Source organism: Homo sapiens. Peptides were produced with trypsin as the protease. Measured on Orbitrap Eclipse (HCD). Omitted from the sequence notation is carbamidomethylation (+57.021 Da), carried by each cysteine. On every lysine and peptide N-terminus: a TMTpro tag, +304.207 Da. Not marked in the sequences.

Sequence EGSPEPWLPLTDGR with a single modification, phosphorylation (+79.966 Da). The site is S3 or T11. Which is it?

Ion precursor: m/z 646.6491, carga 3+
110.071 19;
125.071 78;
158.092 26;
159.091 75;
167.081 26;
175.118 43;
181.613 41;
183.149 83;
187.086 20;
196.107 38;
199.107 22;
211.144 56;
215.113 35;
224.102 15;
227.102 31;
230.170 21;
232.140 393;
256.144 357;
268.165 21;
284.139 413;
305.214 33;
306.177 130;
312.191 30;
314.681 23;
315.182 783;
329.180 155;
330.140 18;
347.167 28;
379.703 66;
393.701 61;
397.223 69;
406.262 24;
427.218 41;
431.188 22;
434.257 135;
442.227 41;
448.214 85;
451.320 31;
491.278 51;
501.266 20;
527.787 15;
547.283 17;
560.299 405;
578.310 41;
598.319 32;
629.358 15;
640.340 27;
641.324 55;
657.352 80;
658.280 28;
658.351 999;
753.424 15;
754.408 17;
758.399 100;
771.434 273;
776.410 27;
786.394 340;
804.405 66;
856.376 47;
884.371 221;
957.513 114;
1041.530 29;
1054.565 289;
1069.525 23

Compatible with y6 at 658.351, y7 at 771.434 and y9 at 1054.565: S3. Not compatible: T11. Localized to S3: EGS(+79.97)PEPWLPLTDGR.

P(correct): 99%
Annotation:
y1 175.12
y2 232.14
y3 347.17
y4 448.21
y6 658.35
y7 771.43
y8 957.51
y9 1054.57
y9^2 527.79
b1 434.26
b2 491.28
b3 658.28
b5 884.37
y1-17 158.09
y2-17 215.11
y3-17 330.14
y4-17 431.19
y6-18 640.34
y6-17 641.32
y7-18 753.42
y7-17 754.41
b3-98 560.30
b4-98 657.35
b5-98 786.39
b7-98 1069.53
a1 406.26
a5 856.38
internal LP-28 183.15
internal PE-28 199.11
internal LP 211.14
internal PE 227.10
internal PW-28 256.14
internal PW 284.14
internal PLT 312.19
internal PWL 397.22
internal PLTD 427.22
immonium W 159.09
tag ion 305.21